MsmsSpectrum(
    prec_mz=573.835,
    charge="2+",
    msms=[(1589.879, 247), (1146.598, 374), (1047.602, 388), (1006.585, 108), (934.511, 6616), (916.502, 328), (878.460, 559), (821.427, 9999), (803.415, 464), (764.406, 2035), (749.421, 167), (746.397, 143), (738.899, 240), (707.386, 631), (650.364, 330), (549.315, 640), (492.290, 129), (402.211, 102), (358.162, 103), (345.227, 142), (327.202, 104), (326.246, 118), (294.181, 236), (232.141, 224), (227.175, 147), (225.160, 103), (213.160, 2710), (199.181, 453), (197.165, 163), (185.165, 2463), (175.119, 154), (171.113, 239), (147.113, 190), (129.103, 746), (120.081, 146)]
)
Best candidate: VLIGGGTGFIGR
P(correct): 99%
Modifications: none; Chemical formula: C52H87N15O14; Protein: Epimerase family protein SDR39U1 isoform X2 (LOC113496065, A0A7E5VRS3); Species: Trichoplusia ni; Observed mass: 1145.655 Da; Residues the ladder does not order: none
Fragment annotation:
120.081	F immonium
171.113	internal IG
175.119	y1
185.165	a2
199.181	internal LI-CO
213.160	b2
227.175	internal LI
232.141	y2
326.246	b3
345.227	y3
402.211	y9-H2O++
492.290	y4
549.315	y5
650.364	y6
707.386	y7
746.397	y8-H2O
764.406	y8
803.415	y9-H2O
821.427	y9
916.502	y10-H2O
934.511	y10
1047.602	y11

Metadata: Species in the dataset: Spodoptera frugiperda and Trichoplusia ni. Sample conditions: strain: High Five; material: cells; extract: tryptic peptides, high pH reversed-phase prefractionated; method: MaxQuant Andromeda peak list, HCD FTMS. Digestion protease: trypsin. Note that fragments of known charge are reported as if singly charged.